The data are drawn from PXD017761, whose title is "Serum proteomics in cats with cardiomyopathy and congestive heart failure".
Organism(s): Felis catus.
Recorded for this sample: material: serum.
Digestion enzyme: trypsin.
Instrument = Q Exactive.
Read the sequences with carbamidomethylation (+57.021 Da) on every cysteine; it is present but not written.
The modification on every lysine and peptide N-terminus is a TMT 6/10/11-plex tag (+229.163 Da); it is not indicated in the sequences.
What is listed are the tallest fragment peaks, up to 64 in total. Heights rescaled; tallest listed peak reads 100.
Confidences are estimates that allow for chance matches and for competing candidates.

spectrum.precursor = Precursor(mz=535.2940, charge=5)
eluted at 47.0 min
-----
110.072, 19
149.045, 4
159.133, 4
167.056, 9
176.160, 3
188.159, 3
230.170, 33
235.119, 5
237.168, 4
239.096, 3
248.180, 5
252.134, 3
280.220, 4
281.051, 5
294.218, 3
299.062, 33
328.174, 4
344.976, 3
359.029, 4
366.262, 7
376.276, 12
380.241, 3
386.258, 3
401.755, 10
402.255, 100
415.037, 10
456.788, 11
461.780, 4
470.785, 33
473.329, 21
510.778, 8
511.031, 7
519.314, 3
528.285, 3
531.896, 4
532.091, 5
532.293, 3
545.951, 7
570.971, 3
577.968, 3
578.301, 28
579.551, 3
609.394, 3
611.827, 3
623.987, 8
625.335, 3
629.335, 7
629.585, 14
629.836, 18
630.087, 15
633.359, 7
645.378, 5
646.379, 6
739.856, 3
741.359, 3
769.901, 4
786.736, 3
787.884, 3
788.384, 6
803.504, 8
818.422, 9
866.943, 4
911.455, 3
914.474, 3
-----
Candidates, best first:
1. KTDHPPGPKPCDCPK and a sodium ion in place of a proton (+21.982 Da), position not fixed by the fragments [probable]
Neutral mass: 2671.434 Da
What each peak is:
  110.072 imm. H
  230.170 intact tag
  235.119 HP internal
  237.168 y2^2
  252.134 PPG internal
  294.218 b1^2
  376.276 y1
  402.255 b3^2
  461.780 b4-H2O^2
  470.785 b4^2
  473.329 y2
  519.314 b5^2
  545.951 y10^3
  578.301 y11^3
  609.394 PGPK internal
  623.987 y12^3
  633.359 y3
  769.901 y9^2
  803.504 b3
  818.422 y10^2
  866.943 y11^2